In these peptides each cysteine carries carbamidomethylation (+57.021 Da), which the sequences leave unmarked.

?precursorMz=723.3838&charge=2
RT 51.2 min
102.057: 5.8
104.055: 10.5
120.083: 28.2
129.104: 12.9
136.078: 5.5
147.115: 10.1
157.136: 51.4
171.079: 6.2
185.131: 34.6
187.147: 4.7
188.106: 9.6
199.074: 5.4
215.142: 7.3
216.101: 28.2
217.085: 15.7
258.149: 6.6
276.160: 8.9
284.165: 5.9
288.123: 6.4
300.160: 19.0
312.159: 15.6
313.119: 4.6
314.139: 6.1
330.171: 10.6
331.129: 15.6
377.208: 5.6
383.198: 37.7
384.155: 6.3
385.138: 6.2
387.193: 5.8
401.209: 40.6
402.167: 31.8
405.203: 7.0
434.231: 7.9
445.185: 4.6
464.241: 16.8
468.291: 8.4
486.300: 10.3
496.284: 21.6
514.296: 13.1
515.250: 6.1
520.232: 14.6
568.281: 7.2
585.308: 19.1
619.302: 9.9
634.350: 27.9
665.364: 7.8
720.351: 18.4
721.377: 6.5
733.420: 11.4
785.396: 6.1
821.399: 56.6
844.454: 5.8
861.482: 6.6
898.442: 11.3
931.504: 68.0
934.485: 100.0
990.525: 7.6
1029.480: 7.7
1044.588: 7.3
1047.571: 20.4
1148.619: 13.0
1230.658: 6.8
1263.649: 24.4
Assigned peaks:
* 147.115 = y1
* 434.231 = y4
* 931.504 = y9
* 1044.588 = y10
* 1230.658 = y12
* 216.101 = b2
* 331.129 = b3
* 402.167 = b4
* 515.250 = b5
* 129.104 = y1-H2O
* 199.074 = b2-NH3
* 313.119 = b3-H2O
* 384.155 = b4-H2O
* 385.138 = b4-NH3
* 188.106 = a2
* 288.123 = TDA internal
* 300.160 = DAL internal
* 387.193 = VTAD internal
* 401.209 = TDAL internal
* 104.055 = immonium M
Assignment: NTDALPLGMVTADK [90%]
PTMs: none | Calculated monoisotopic mass: 1444.7232 Da | Cleavages seen: 6 of 13 | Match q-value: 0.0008 | Measured neutral mass: 1444.753 Da

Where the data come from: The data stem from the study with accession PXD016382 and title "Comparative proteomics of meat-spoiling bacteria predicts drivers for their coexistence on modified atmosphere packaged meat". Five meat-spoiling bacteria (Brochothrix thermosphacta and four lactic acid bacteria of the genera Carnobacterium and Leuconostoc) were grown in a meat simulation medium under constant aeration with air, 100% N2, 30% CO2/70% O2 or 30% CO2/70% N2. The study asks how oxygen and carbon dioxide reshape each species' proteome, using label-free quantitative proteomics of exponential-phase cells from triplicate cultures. Recorded for this sample: material: bacterial cells; medium: meat simulation medium; time: exponential growth phase. The peptides come from proteins digested with trypsin. MS instrument: Q Exactive HF-X | fragmentation: HCD.